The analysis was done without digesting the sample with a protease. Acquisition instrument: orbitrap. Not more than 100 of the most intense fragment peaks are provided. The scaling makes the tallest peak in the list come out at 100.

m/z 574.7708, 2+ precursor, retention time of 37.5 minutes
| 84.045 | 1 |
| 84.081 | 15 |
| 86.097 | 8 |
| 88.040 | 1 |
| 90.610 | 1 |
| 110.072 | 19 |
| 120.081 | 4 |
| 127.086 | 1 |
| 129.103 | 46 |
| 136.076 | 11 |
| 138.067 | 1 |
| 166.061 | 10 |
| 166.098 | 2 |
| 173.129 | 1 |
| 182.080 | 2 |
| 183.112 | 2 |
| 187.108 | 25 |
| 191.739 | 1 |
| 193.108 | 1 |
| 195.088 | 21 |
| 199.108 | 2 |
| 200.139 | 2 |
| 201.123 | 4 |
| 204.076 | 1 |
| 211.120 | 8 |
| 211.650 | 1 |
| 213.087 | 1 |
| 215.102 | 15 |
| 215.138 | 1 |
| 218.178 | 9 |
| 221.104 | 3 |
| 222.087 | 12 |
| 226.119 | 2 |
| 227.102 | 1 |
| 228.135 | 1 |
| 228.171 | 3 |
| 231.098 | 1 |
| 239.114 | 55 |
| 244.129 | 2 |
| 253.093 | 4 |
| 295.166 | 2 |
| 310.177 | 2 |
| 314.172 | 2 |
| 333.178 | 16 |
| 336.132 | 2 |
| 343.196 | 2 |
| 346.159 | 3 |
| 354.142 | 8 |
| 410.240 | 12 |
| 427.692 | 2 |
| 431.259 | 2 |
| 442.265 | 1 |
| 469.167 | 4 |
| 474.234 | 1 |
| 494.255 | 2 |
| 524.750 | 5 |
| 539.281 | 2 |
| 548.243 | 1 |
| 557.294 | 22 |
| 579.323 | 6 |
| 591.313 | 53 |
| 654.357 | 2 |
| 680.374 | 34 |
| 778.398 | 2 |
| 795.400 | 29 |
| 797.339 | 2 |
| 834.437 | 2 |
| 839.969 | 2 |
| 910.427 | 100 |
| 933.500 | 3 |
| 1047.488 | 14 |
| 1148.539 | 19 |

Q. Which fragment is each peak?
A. y2 (295.166), y5 (579.323), y6 (680.374), y7 (795.400), y8 (910.427), y9 (1047.488), b2 (239.114), b3 (354.142), b4 (469.167), b8++ (427.692), b2-H2O (221.104), b3-H2O (336.132), a2 (211.120), prec (1148.539), HD internal (253.093), imm(L/I) (86.097), imm(D) (88.040), imm(H) (110.072), imm(Y) (136.076)

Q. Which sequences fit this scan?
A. THDDTGARYL (prob. 99%)

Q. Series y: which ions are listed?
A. y2, y5, y6, y7, y8 and y9.

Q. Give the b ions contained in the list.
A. b2, b3, b4 and b8.

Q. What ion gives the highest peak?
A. m/z: 910.427 | Ion: y8 | Description: the last 8 residues (DDTGARYL), charge 1+

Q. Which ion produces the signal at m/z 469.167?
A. The ion at m/z 469.167 is b4, corresponding to the first 4 residues (THDD), charge 1+.